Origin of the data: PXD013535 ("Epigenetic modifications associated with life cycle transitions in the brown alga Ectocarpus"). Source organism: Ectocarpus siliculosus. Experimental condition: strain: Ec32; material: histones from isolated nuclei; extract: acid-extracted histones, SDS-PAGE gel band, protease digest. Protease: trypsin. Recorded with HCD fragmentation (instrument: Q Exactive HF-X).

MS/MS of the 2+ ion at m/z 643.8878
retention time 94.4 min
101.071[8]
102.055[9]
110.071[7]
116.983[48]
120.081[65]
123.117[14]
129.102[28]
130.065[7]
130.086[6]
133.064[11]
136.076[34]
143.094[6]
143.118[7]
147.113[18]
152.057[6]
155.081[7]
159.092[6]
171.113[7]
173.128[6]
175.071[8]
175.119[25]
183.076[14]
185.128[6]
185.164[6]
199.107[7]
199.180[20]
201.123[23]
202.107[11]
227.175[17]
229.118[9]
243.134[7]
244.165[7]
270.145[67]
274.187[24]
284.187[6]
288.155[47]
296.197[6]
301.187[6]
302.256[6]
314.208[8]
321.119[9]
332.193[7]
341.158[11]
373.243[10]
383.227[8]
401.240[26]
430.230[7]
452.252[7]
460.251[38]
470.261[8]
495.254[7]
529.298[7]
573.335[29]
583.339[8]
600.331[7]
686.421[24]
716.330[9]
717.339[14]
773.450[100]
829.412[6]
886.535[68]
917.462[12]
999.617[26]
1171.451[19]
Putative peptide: SSLLLSLLGEVR (99%)
Modified residues: none
Precursor error: +0.4 ppm
Organism: Ectocarpus siliculosus
Order not fixed by the main ion series: G9-E10
Peak assignments: y7 at 773.45; y8 at 886.54; b3-H2O at 270.15; b3 at 288.16; y4 at 460.25; y5 at 573.34; b4 at 401.24; y9 at 999.62; y1 at 175.12; y2 at 274.19; y6 at 686.42; SL internal at 201.12; LL-CO internal at 199.18; LL internal at 227.18; a4 at 373.24; immonium E at 102.06; EV internal at 229.12; b4-H2O at 383.23; SLL internal at 314.21; b2 at 175.07; b6-H2O at 583.34; LG internal at 171.11; LG-CO internal at 143.12; SLL-H2O internal at 296.20; SL-CO internal at 173.13